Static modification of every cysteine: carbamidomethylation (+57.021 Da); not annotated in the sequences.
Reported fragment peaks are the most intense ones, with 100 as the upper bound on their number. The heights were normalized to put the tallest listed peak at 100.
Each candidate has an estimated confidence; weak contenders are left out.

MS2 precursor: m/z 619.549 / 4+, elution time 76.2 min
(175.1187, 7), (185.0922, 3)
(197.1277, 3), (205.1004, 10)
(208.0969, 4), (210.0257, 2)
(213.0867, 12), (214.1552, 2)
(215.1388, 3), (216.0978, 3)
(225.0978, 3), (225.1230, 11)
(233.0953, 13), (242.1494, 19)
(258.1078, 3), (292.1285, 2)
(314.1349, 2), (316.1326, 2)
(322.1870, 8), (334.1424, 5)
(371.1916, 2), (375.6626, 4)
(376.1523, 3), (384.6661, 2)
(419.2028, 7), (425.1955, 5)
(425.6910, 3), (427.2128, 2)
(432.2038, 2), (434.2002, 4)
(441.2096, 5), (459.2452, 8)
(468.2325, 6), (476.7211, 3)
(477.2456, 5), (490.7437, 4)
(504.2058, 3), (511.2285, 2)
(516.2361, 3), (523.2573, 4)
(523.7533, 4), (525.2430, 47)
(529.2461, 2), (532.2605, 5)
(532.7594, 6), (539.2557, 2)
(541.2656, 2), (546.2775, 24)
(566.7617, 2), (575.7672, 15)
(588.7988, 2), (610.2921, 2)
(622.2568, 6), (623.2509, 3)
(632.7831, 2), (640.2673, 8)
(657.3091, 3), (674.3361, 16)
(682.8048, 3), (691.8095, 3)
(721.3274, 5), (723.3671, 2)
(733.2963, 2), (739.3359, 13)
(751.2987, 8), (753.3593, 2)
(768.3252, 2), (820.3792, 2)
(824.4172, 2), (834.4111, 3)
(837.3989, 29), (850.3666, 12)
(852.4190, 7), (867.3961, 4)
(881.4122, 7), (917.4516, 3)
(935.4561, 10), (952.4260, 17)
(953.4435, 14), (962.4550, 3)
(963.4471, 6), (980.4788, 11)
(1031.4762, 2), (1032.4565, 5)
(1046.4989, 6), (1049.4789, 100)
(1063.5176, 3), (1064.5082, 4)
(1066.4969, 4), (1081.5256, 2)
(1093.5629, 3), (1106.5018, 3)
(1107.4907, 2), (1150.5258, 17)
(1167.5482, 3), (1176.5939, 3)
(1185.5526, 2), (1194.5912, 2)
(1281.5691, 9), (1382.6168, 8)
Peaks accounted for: [(175.1187, "y1+ +R"), (322.1870, "y2+ +F"), (459.2452, "y3+ +H"), (546.2775, "y4+ +S"), (674.3361, "y5+ +Q"), (837.3989, "y6+ +Y"), (419.2028, "y6++"), (952.4260, "y7+ +D"), (476.7211, "y7++"), (1049.4789, "y8+ +P"), (525.2430, "y8++"), (1150.5258, "y9+ +T"), (575.7672, "y9++"), (1281.5691, "y10+ +M"), (1382.6168, "y11+ +T"), (691.8095, "y11++"), (532.2605, "y13+++ +VL"), (242.1494, "b2+ +IQ"), (371.1916, "b3+ +E"), (753.3593, "b7+"), (881.4122, "b8+ +Q"), (441.2096, "b8++"), (980.4788, "b9+ +V"), (490.7437, "b9++"), (1093.5629, "b10+ +L"), (529.2461, "y4-NH3+"), (657.3091, "y5-NH3+"), (820.3792, "y6-NH3+"), (1031.4762, "y8-H2O+"), (1032.4565, "y8-NH3+"), (516.2361, "y8-H2O++"), (566.7617, "y9-H2O++"), (682.8048, "y11-H2O++"), (225.1230, "b2-NH3+"), (432.2038, "b8-H2O++"), (963.4471, "b9-NH3+"), (1176.5939, "b11-H2O+"), (588.7988, "b11-H2O++"), (214.1552, "a2+"), (185.0922, "internal PD-CO"), (197.1277, "internal LT-H2O"), (205.1004, "internal TM-CO"), (213.0867, "internal PD"), (215.1388, "internal LT"), (216.0978, "internal SQ"), (225.0978, "internal SH"), (233.0953, "internal TM"), (258.1078, "internal QE"), (292.1285, "internal YQ"), (314.1349, "internal TPD"), (316.1326, "internal TMT-H2O"), (334.1424, "internal TMT"), (376.1523, "internal PDY"), (504.2058, "internal PDYQ")]
Best candidate: IQEASHSQVLTMTPDYQSHFR (0.99)
Molecular formula: C107H163N31O35S; Intensity explained: 72%; Cleavages seen: 16 of 20; Protein: Keratin, type I cuticular Ha2 (KRT32, Q14532); Taxon: Homo sapiens; Residues whose order the peaks leave open: I1-Q2, A4-S7

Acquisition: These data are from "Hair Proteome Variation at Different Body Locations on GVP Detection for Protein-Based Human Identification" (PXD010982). The biological material was derived from Homo sapiens. Recorded for this sample: material: hair. Protein digestion was performed with trypsin. Fragmentation was carried out by HCD, with Q Exactive as the instrument.